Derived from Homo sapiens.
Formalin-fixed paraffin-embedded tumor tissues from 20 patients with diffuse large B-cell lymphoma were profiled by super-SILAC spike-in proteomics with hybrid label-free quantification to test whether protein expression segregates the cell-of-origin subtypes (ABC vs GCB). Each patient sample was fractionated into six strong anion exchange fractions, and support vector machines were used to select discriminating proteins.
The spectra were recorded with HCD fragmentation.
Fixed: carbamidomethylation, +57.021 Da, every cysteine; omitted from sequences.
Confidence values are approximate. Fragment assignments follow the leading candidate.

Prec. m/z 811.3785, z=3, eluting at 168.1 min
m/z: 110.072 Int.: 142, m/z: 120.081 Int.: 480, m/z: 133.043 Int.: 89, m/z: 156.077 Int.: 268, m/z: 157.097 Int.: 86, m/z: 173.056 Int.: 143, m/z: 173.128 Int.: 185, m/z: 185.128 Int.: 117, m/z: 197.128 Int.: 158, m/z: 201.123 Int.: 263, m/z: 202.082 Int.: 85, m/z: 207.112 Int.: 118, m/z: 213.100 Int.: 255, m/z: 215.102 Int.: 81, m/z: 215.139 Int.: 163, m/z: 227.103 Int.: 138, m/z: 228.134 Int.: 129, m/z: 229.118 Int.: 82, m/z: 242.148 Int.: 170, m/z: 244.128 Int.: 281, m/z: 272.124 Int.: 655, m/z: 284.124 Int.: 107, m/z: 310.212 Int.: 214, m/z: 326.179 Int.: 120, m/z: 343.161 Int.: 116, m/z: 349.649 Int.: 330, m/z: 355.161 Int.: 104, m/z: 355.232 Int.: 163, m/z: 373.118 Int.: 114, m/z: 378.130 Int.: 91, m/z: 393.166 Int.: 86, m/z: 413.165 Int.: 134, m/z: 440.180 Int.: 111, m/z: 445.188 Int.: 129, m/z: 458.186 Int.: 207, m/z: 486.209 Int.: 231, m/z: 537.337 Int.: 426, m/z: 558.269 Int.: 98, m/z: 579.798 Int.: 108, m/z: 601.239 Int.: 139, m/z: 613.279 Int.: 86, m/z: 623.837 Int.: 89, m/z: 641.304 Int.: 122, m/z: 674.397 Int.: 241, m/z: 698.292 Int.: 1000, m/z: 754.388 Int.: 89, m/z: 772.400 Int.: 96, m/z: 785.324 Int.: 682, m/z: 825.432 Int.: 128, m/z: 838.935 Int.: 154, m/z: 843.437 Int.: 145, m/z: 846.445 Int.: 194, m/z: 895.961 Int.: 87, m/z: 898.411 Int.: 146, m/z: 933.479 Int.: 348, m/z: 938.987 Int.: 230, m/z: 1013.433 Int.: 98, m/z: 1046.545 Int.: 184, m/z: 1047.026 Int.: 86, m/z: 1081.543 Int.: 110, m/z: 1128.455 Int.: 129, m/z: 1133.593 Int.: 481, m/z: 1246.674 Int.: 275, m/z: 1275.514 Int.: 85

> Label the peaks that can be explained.
y1 +H 156.077
y2 +G 213.100
y3 +L 326.179
y4 +C 486.209
y5 +D 601.239
y6 +P 698.292
y6^2+ 349.649
y7 +S 785.324
y7^2+ 393.166
y8 +L 898.411
y9 +D 1013.433
y10 +D 1128.455
b2 +LT 215.139
b8 772.400
b9 +A 843.437
b2-H2O 197.128
b3-H2O 310.212
b8-H2O 754.388
b9-H2O 825.432
GV internal 157.097
LS-CO internal 173.128
LA internal 185.128
LS internal 201.123
NS internal 202.082
LN internal 228.134
DL internal 229.118
PDC internal 373.118
FDD internal 378.130
imm. H 110.072
imm. F 120.081
imm. C(cam) 133.043

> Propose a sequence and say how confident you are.
1) LTLACGGVALNSFDDLSPDCLGH (99%)